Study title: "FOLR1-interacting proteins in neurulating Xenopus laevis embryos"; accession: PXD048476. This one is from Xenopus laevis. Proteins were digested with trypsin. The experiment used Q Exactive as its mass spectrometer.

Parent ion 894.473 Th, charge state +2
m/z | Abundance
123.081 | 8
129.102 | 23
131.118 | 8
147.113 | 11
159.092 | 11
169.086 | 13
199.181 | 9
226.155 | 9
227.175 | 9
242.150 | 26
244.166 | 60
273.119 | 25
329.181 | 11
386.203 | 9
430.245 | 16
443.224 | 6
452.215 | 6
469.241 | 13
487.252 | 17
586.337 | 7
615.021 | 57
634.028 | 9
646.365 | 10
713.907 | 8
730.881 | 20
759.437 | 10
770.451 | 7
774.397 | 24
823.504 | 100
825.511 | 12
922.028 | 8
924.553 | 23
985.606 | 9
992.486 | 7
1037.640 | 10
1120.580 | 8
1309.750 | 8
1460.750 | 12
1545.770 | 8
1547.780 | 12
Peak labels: y1 +K (147.11), y2 +P (244.17), y3 +W (430.25), y5 +GV (586.34), y8 +EYN (992.49), y9 +K (1120.58), b2 +IQ (242.15), b3 +S (329.18), y1-H2O (129.10), y2-H2O (226.16), immonium W (159.09)
Proposed sequence: IQSPEIKEYNGVWPK
Confidence in the match: tentative
Lower-ranked matches: IQSPELKEYNGVWPK - tentative
I/L variants: identical fragment masses.